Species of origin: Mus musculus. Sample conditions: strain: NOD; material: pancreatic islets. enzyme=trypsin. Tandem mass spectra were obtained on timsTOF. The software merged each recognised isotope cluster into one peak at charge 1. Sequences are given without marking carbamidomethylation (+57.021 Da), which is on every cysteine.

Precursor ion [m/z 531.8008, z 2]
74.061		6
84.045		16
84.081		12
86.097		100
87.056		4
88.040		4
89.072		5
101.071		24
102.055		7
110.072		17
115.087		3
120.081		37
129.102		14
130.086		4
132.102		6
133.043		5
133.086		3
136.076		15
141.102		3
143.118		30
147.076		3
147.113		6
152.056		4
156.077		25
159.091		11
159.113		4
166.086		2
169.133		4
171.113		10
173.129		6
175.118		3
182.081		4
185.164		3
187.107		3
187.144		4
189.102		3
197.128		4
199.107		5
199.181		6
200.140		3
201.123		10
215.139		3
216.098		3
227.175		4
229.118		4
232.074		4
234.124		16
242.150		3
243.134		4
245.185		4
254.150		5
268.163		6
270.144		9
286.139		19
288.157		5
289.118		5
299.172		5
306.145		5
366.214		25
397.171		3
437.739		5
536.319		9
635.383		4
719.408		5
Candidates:
#1 QIGEFTVIR (uncertain, 45%)
Identified fragments: {"175.118": "y1", "635.383": "y5", "242.150": "b2", "299.172": "b3", "101.071": "a1", "74.061": "imm(T)", "84.045": "imm(E-H2O)", "86.097": "imm(L/I)", "102.055": "imm(E)", "120.081": "imm(F)"}